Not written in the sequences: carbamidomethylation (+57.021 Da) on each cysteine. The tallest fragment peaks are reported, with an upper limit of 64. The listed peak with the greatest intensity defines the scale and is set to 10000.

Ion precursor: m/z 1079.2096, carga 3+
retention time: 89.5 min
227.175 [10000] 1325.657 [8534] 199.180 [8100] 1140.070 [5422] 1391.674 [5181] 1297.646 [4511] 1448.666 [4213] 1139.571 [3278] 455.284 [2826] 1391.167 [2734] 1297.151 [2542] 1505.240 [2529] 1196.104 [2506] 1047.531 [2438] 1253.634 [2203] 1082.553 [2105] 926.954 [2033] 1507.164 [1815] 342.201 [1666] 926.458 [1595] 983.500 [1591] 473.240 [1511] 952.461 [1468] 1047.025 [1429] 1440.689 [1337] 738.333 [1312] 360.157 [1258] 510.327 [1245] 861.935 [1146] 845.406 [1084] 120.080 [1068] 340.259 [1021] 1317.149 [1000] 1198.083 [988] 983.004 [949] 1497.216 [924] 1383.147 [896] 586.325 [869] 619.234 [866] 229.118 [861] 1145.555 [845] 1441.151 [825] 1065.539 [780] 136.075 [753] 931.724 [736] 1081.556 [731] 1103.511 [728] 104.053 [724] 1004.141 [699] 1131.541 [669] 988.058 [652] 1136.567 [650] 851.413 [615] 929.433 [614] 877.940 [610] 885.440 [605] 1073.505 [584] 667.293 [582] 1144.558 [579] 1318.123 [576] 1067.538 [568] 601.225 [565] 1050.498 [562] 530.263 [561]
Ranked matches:
* LLLDMGSDINAQIETNRNTALTLACFQGR (firm, 99%)
Order not fixed by the main ion series: T15-T19, C25-R29
What each peak is: 667.293: y5 | 738.333: y6 | 851.413: y7 | 952.461: y8 | 1065.539: y9 | 1136.567: y10 | 861.935: y15^2+ | 926.458: y16^2+ | 983.004: y17^2+ | 1047.025: y18^2+ | 1082.553: y19^2+ | 1139.571: y20^2+ | 1196.104: y21^2+ | 1253.634: y22^2+ | 1297.151: y23^2+ | 1325.657: y24^2+ | 1391.167: y25^2+ | 1448.666: y26^2+ | 1505.240: y27^2+ | 227.175: b2 | 340.259: b3 | 455.284: b4 | 586.325: b5 | 845.406: b8 | 1047.531: y9-H2O | 1317.149: y24-NH3^2+ | 199.180: a2 | 229.118: internal-LD | 342.201: internal-LLD | 360.157: internal-LDM | 473.240: internal-LLDM | 104.053: imm. M | 120.080: imm. F | 926.954: y16^2+ isotope | 983.500: y17^2+ isotope | 1140.070: y20^2+ isotope | 1297.646: y23^2+ isotope | 1391.674: y25^2+ isotope

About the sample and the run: The sample originates from Homo sapiens. Experimental condition: extract: whole proteome; method: triplex SILAC (light/medium/heavy), basic reversed-phase fractionation, Q Exactive; silac mix: light lenalidomide 1 uM, medium lenalidomide 10 uM, heavy DMSO; fraction: 06. The digestion used trypsin. Fragmentation mode: HCD.